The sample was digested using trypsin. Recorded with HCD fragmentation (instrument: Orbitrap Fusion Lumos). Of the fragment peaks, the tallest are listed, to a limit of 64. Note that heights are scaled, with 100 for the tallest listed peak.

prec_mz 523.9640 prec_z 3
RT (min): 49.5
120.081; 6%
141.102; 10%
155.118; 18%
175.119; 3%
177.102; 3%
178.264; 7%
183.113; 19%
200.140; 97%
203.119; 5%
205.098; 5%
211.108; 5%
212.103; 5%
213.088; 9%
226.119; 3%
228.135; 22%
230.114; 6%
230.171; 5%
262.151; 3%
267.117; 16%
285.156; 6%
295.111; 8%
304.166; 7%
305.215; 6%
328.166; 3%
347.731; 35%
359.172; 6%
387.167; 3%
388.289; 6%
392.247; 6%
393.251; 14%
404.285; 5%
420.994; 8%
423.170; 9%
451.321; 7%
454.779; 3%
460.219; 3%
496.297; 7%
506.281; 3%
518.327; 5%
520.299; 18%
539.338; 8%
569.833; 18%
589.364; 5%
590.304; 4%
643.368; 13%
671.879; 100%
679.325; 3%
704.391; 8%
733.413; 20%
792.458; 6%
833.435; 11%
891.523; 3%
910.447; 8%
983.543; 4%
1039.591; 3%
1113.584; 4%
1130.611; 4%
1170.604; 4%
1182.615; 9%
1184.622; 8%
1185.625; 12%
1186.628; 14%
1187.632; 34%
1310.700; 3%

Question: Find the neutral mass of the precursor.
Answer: Take the m/z, subtract 1.00728, multiply what remains by 3, and you get 1568.870 Da.

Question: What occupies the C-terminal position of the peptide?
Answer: Lysine, i.e. K.

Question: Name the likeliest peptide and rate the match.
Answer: NIGFVMVDSRK(+304.21)
Chance of being right: 99%

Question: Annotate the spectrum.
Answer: F immonium at 120.081 | internal-GF-CO at 177.102 | a2 at 200.140 | internal-GF at 205.098 | b2-NH3 at 211.108 | b2 at 228.135 | b3 at 285.156 | internal-GFV at 304.166 | whole tag at 305.215 | y3^2 at 347.731 | y1 at 451.321 | y5^2 at 454.779 | y6^2 at 520.299 | y7^2 at 569.833 | y8^2 at 643.368 | y9^2 at 671.879 | y4-NH3 at 792.458 | y5-NH3 at 891.523 | y6 at 1039.591

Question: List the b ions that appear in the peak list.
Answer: b2 and b3.

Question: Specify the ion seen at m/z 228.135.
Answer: m/z 228.135 corresponds to b2, i.e. the first 2 residues (NI), charge 1+.